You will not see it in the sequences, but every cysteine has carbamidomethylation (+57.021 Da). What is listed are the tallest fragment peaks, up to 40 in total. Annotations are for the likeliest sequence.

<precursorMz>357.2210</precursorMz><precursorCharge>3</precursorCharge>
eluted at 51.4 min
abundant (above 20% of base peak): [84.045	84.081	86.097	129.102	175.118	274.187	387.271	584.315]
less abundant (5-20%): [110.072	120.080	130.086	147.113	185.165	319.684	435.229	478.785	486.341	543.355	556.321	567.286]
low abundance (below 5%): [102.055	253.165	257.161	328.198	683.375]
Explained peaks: 175.118 y_1 +R, 274.187 y_2 +V, 387.271 y_3 +I, 486.341 y_4 +V, 543.355 y_5 +G, 478.785 y_8^2+ +REQ, 584.315 b_5, 257.161 y_2-NH3, 253.165 b_2-NH3, 567.286 b_5-NH3, 556.321 a_5, 84.045 Imm-E-H2O, 86.097 Imm-L/I, 102.055 Imm-E
ID: LREQGVIVR, 99%
Mods: none | Bond coverage: 6 of 8 | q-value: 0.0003 | Protein: Histidinol-phosphate aminotransferase (hisC, Q88P86) | Residues: 311-319 | Observed mass: 1068.641 Da | Residues whose order the peaks leave open: R2-Q4

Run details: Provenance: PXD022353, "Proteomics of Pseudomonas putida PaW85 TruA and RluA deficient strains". Species: Pseudomonas putida KT2440. Experimental condition: strain: PaW85 (KT2440 isogenic); material: whole cells; genotype: wild type; medium: M9 glucose + casamino acids; time: mid-log phase. Cleavage enzyme: trypsin. The mass spectrometer was LTQ Orbitrap XL.